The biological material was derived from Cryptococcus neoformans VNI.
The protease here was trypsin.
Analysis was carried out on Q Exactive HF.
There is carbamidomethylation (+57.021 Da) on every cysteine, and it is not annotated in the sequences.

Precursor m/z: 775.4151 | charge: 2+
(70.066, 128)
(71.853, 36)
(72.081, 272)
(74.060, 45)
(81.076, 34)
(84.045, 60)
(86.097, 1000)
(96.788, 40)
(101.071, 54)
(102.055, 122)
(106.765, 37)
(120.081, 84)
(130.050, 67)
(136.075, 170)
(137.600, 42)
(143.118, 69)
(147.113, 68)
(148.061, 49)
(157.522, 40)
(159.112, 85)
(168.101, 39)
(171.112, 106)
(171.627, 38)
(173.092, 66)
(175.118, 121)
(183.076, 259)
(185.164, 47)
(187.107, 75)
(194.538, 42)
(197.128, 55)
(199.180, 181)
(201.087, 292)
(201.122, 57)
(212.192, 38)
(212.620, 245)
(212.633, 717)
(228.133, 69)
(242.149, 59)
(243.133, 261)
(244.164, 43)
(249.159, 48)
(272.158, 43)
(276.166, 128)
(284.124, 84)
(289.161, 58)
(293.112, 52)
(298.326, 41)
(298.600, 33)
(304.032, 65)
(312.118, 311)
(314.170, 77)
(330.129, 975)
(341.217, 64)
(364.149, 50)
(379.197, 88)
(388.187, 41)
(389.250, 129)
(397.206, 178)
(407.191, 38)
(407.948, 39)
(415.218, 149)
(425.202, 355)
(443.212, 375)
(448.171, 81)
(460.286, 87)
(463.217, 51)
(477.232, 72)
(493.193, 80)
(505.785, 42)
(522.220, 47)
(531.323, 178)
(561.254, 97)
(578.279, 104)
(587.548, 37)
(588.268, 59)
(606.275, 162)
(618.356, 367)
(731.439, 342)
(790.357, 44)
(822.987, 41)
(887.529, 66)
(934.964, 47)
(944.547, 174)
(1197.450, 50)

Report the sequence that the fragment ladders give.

For precursor m/z 775.4151 and charge 2+: neutral mass 1548.816 Da.

With water plus a proton (19.018) as the starting point, the y ladder from the C-terminus reads:
y1 175.118: +156.100 = R
y2 276.166: +101.048 = T
y3 389.250: +113.084 = L/I
y4 460.286: +71.036 = A
y5 531.323: +71.037 = A
y6 618.356: +87.033 = S
y7 731.439: +113.083 = L/I
y(n) 887.529: +156.090 = a gap (could be R, or G + V, in either order)
y(n) 944.547: +57.018 = G
Remaining mass between the last y ion and MH+: 605.28 = residues not identified by this step

Starting from a proton (1.007), the b series reads from the N-terminus:
b2 201.087: +200.080 = a gap (could be A + E, in either order)
b3 330.129: +129.042 = E
b4 443.212: +113.083 = L/I
b5 606.275: +163.063 = Y

What the steps support is [gap 200.080]ELYG[gap 156.090]LSAALTR; they leave the rest open. L stands for leucine or isoleucine, which have the same mass.

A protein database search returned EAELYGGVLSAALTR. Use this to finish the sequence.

Gap 200.080 -> EA (200.080)
Gap 156.090 -> GV (156.090)
Calculated mass 1548.815 Da; observed 1548.816 Da.

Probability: 99%
Annotation:
* 175.118 = y1
* 276.166 = y2
* 389.250 = y3
* 460.286 = y4
* 531.323 = y5
* 618.356 = y6
* 731.439 = y7
* 887.529 = y9
* 944.547 = y10
* 201.087 = b2
* 330.129 = b3
* 443.212 = b4
* 606.275 = b5
* 183.076 = b2-H2O
* 312.118 = b3-H2O
* 425.202 = b4-H2O
* 588.268 = b5-H2O
* 102.055 = a1
* 173.092 = a2
* 415.218 = a4
* 578.279 = a5
* 201.122 = internal LS
* 243.133 = internal EL
* 272.158 = internal LSA
* 314.170 = internal AEL
* 463.217 = internal ELYG
* 477.232 = internal AELY
* 72.081 = Imm-V
* 74.060 = Imm-T
* 84.045 = Imm-E-H2O
* 86.097 = Imm-L/I
* 136.075 = Imm-Y